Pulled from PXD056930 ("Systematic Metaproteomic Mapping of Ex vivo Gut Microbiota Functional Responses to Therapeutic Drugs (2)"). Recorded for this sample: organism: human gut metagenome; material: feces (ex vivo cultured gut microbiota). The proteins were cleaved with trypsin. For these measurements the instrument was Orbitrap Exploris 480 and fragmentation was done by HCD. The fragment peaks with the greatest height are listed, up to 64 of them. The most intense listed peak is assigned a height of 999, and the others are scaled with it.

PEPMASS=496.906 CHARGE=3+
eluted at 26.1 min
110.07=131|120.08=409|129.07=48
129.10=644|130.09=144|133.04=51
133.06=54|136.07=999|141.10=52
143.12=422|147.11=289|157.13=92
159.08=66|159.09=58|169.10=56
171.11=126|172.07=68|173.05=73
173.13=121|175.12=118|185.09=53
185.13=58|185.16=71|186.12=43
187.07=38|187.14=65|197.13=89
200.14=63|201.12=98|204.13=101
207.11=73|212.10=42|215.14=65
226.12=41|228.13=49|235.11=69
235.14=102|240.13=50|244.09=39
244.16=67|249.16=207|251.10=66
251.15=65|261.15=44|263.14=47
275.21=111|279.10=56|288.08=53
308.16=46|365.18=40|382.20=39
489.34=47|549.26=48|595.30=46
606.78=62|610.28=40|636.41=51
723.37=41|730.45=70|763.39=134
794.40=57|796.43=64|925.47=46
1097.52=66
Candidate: LYDGDEC[Carbamidomethyl]FTIKK
ID confidence: very strong
Modifications: carbamidomethylation on C7
Chemical formula: C66H101N15O22S
Calculated monoisotopic mass: 1487.6966 Da
Explained intensity: 47%
Bond coverage: 7 of 11
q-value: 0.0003
Observed mass: 1487.696 Da
Order not fixed by the main ion series: L1-Y2, G4-D5, C7-F8, T9-I10
What each peak is:
120.08	F immonium
129.10	y1-H2O
130.09	y1-NH3
133.04	C(cam) immonium
136.07	Y immonium
147.11	y1
249.16	a2
275.21	y2
288.08	internal-DGD
489.34	y4
549.26	y9^2+
606.78	y10^2+
796.43	y6
925.47	y7
1097.52	y9